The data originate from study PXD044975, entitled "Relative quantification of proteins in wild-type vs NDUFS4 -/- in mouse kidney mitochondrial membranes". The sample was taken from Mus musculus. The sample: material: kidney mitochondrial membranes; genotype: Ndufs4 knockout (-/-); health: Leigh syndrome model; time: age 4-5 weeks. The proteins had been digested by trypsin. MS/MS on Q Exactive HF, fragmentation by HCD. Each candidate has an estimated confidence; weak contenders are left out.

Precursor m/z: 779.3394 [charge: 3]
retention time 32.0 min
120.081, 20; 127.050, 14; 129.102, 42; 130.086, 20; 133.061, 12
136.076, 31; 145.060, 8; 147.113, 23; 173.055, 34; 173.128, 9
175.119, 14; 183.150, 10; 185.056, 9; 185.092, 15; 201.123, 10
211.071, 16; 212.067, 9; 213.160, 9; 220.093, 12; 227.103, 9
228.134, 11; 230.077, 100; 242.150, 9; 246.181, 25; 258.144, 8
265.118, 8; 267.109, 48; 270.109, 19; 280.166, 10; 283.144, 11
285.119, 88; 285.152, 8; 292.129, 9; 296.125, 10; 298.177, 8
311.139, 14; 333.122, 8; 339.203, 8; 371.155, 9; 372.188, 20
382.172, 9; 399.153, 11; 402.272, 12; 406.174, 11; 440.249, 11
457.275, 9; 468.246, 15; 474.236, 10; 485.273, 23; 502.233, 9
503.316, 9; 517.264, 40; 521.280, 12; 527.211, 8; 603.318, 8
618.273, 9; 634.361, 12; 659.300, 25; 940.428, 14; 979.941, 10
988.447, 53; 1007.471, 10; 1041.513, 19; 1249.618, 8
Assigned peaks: 129.102 y_1-H2O+, 130.086 y_1-NH3+, 145.060 a_2+, 147.113 y_1+, 173.055 b_2+, 173.128 y_3++, 212.067 b_3-H2O+, 230.077 b_3+, 246.181 y_2+, 258.144 internal TGV, 270.109 internal PGD, 372.188 internal ENK, 399.153 internal PGDE, 402.272 y_4+, 503.316 y_5+, 527.211 internal PGDEQ, 634.361 y_6+, 979.941 y_18-NH3++, 988.447 y_18++, 1007.471 y_9+, 1249.618 y_11+
Peptide: GDGMPGDEQAENKEEDMTGVVK
Confidence in the match: confident, 99%
PTMs: none
Elemental formula: C93H150N26O40S2
Mass error: +0.8 ppm
Share of listed intensity explained: 40%
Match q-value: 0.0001
Species: Mus musculus
Neutral mass: 2334.996 Da
Termini: one end was not made by the enzyme
Order not shown by the fragments: G1-D2, P5-E11, N12-K13, E14-D16